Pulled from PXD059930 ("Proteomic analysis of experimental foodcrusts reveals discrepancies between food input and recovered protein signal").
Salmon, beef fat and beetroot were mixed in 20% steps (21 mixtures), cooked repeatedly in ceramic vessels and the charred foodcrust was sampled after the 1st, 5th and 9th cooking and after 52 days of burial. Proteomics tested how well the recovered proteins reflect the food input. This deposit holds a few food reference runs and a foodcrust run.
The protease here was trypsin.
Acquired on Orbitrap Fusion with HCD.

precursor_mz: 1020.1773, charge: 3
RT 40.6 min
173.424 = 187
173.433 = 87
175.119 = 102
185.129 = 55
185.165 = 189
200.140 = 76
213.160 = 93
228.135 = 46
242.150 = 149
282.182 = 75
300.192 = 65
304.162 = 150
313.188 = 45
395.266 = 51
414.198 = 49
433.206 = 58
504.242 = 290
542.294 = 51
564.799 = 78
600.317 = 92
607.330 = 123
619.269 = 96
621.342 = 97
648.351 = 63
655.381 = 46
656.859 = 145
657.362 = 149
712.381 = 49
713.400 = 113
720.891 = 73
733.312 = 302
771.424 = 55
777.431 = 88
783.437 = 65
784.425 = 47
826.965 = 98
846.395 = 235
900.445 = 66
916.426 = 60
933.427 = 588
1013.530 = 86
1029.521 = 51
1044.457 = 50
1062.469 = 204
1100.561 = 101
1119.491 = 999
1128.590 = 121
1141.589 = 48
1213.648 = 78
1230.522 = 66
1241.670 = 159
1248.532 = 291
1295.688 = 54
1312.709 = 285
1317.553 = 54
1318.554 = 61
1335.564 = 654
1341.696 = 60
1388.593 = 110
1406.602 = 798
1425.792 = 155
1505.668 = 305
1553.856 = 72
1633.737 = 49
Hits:
1) LVSLTQEKNDLALQVASEGESLNDAEER (confidence 99%)
Chemical formula: C127H212N36O51; Precursor error: -0.0 ppm; Explained intensity: 86%; Bonds covered: 21 of 27; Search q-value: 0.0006; Order not shown by the fragments: L1-V2, L4-E7, K8-D10
Peak annotations:
m/z 1119.491: y10
m/z 1406.602: y13
m/z 1335.564: y12
m/z 933.427: y8
m/z 1505.668: y14
m/z 733.312: y6
m/z 1248.532: y11
m/z 504.242: y4
m/z 1312.709: b12
m/z 846.395: y7
m/z 1062.469: y9
m/z 185.165: a2
m/z 1241.670: b11
m/z 1425.792: b13
m/z 304.162: y2
m/z 242.150: internal-LQ
m/z 657.362: b12^2+i
m/z 656.859: b12^2
m/z 1128.590: b10
m/z 713.400: b13^2
m/z 1388.593: y13-18
m/z 175.119: y1
m/z 826.965: b15^2
m/z 621.342: b11^2
m/z 619.269: y5
m/z 213.160: b2
m/z 777.431: b14^2
m/z 564.799: b10^2
m/z 200.140: internal-QV-28
m/z 282.182: b3-18
m/z 1553.856: b14
m/z 1230.522: y11-18
m/z 300.192: b3
m/z 648.351: b12-17^2
m/z 1318.554: y12-18+i
m/z 433.206: y3
m/z 771.424: b7
m/z 185.129: internal-LA
m/z 1295.688: b12-17
m/z 1317.553: y12-18
m/z 395.266: b4-18
m/z 1044.457: y9-18
m/z 414.198: internal-NDLA
m/z 1633.737: y15
m/z 228.135: internal-QV
m/z 313.188: internal-ALQ